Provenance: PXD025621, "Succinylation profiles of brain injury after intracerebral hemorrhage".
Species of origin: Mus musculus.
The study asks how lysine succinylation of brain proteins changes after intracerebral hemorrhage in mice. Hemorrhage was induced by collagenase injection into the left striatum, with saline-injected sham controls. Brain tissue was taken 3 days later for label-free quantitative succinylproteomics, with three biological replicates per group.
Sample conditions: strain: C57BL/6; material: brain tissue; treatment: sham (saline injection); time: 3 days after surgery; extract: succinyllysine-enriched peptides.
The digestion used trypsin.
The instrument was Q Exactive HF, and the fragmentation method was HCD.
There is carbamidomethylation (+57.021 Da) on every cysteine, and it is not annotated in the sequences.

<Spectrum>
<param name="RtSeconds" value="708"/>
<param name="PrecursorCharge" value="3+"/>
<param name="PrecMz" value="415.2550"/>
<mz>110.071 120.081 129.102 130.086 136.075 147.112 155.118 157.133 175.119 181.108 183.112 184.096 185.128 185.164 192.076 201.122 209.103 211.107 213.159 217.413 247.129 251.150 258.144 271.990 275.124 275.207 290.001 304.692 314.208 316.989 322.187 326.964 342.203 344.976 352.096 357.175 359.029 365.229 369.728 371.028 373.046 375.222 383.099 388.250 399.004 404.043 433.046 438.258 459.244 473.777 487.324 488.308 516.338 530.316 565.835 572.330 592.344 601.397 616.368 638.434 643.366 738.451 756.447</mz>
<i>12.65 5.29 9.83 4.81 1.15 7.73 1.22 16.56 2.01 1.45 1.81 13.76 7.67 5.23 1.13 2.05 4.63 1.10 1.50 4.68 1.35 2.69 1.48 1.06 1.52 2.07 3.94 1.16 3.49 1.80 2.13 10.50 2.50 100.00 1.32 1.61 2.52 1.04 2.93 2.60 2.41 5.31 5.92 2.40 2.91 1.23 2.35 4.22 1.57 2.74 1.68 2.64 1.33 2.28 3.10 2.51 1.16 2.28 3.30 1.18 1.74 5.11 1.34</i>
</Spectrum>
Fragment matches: y1 +K (147.11), y2 +K[+100.0160] (375.22), y3 +I (488.31), y4 +L (601.40), y5 +H (738.45), y5 2+ (369.73), y6 2+ +H (438.26), y7 2+ +A (473.78), y8 2+ +I (530.32), y9 2+ +A (565.84), b2 +LA (185.13), b6 (643.37), b6 2+ (322.19), b7 +L (756.45), y1-H2O (129.10), y1-NH3 (130.09), a2 (157.13), internal IAHH (459.24), internal HLIK[+100.0160] (592.34), imm H (110.07)
Leading candidate: LAIAHHLIK[+100.0160]K
Match probability: 0.99
Next best: -
Modifications: succinylation on K9
Chemical formula: C58H98N16O14
Mass error: -1.3 ppm
Explained intensity: 31%
Protein match: NAD(P)H pyrophosphatase NUDT13, mitochondrial (Nudt13, Q8JZU0)
Protein positions: 331-340
Species: Mus musculus
Measured neutral mass: 1242.743 Da
Stretches of unproven order: none